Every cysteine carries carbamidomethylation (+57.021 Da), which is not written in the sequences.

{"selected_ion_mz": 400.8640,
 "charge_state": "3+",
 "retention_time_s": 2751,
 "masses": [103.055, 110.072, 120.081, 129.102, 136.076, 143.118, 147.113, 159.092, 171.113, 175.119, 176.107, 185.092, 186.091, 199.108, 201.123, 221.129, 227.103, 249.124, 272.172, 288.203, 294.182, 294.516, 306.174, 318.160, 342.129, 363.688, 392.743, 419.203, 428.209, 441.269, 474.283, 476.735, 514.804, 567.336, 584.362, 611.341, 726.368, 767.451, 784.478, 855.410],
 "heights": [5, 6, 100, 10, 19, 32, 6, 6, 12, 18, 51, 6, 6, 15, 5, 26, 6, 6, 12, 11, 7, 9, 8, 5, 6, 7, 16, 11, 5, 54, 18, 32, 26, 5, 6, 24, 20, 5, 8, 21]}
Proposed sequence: FTPEDHWLR 0.99
PTMs: none; Formula: C56H77N15O15; Theoretical neutral mass: 1199.5724 Da; Precursor error: -1.8 ppm; Matched intensity: 56%; Cleavages seen: 7 of 8; Taxon: Homo sapiens; Measured neutral mass: 1199.570 Da; Residues the ladder does not order: F1-T2
Annotation: Imm-H = 110.072, Imm-F = 120.081, Imm-W = 159.092, int(TP-CO) = 171.113, y(1) = 175.119, int(TP) = 199.108, a(2) = 221.129, int(PE) = 227.103, b(2) = 249.124, y(2) = 288.203, y(4) 2+ = 306.174, y(7) 3+ = 318.160, int(PED) = 342.129, y(5) 2+ = 363.688, y(6)-H2O 2+ = 419.203, y(6) 2+ = 428.209, y(3) = 474.283, y(7) 2+ = 476.735, y(4) = 611.341, y(5) = 726.368, y(6) = 855.410

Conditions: The sample was obtained from Homo sapiens. The sample: material: kidney tissue; method: LC-MS/MS, Q Exactive HF. The peptides result from digestion with trypsin. MS2 fragmentation method: HCD.